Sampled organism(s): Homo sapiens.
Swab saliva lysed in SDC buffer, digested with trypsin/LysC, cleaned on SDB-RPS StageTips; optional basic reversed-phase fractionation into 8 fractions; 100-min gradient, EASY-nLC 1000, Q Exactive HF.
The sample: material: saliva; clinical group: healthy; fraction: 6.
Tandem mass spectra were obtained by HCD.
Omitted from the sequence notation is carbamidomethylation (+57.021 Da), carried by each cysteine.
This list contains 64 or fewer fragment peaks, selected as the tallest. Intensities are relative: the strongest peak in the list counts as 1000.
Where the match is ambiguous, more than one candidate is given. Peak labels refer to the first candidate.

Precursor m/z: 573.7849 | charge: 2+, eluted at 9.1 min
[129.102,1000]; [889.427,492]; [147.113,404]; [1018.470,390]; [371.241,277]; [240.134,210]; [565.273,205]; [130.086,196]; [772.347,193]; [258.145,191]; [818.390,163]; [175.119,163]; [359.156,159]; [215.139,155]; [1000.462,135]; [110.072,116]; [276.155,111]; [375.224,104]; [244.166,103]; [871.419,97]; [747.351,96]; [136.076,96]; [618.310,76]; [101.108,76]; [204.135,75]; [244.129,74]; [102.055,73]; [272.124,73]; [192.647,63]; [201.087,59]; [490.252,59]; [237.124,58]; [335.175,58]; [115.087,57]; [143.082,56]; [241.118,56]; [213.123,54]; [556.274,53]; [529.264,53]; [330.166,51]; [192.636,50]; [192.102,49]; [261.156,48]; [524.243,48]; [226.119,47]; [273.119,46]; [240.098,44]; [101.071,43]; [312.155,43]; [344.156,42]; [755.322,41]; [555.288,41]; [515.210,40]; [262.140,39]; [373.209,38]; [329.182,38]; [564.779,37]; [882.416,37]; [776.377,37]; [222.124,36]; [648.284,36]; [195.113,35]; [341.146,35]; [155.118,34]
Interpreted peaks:
mz,ion
101.071,imm(Q)
101.108,a1
102.055,imm(E)
115.087,internal-AA-CO
129.102,y1-H2O
130.086,y1-NH3
143.082,internal-AA
147.113,y1
201.087,internal-EA
240.134,b2-H2O
241.118,b2-NH3
258.145,b2
272.124,internal-EAA
276.155,y2
312.155,b3-NH3
329.182,b3
375.224,y3
490.252,y4
529.264,b5
564.779,prec-H2O++
565.273,prec-NH3++
618.310,y5
747.351,y6
755.322,b7-NH3
772.347,b7
818.390,y7
871.419,b8
889.427,y8
1000.462,b9
1018.470,y9
Match: KEAAEQDVEK (prob. 0.99)
Mods: none
Elemental formula: C47H79N13O20
Precursor error: -1.0 ppm
From protein: Large ribosomal subunit protein eL13 (RPL13, P26373)
Taxon: Homo sapiens
Measured neutral mass: 1145.555 Da
Order not fixed by the main ion series: none